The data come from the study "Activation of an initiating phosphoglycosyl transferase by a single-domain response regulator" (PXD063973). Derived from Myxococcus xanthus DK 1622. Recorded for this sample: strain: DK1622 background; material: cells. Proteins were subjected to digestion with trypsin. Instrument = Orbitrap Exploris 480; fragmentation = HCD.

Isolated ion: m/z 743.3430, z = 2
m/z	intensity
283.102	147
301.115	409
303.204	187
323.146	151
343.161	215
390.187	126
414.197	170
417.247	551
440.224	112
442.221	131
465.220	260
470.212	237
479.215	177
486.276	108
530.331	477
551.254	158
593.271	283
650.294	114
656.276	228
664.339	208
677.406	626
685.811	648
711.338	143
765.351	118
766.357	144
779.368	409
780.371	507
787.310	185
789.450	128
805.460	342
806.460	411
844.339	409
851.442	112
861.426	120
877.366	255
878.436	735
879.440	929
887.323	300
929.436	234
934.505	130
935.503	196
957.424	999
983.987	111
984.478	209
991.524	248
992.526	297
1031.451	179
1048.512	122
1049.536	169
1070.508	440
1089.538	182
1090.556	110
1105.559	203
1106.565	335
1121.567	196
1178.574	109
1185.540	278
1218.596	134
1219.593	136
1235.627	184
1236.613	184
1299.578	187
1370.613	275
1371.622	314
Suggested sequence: AGGHFGEMGLIDNAP
Estimated probability: 99%
Calculated monoisotopic mass: 1484.6718 Da | Matched intensity: 33% | Backbone bonds with an ion: 9 of 14 | Protein: Protein phosphatase/cyclic nucleotide-binding domain protein (MXAN_4398, Q1D452) | Neutral mass: 1484.671 Da | Specificity: one end was not made by the enzyme
Peak assignments: b4 (323.15), b5 (470.21), b7 (656.28), b9 (844.34), b10 (957.42), b10²⁺ (479.22), b11 (1070.51), b12 (1185.54), b12²⁺ (593.27), b13 (1299.58), b13²⁺ (650.29), b14 (1370.61), b14²⁺ (685.81), a5 (442.22), internal DNA (301.12), internal IDN (343.16), internal IDNA (414.20), b14 13C (1371.62)